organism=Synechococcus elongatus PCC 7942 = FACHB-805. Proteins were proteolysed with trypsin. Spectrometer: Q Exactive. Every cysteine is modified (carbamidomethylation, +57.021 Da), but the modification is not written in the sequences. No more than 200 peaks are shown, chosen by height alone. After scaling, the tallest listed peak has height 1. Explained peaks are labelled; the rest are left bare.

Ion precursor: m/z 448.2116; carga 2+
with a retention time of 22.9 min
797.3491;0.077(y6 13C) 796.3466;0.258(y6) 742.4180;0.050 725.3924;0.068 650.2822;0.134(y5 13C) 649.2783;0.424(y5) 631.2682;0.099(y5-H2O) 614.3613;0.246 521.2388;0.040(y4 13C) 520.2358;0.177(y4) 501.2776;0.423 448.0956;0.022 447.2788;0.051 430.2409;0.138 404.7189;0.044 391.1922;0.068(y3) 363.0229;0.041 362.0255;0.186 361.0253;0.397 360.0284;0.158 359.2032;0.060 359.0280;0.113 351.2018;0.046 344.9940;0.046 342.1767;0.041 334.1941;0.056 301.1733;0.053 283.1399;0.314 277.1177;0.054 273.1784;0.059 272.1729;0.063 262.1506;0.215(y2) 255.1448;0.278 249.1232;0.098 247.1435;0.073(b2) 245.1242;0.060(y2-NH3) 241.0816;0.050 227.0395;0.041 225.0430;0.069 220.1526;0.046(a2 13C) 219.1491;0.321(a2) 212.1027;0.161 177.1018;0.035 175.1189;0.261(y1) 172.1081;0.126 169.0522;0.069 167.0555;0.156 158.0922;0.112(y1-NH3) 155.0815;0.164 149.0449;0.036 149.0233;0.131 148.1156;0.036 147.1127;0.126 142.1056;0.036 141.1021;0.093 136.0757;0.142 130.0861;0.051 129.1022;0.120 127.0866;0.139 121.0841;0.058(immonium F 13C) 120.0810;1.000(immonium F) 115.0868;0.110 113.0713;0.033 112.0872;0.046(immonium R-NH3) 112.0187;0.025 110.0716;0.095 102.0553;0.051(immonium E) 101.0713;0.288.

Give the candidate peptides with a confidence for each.
VFEEESR (0.99)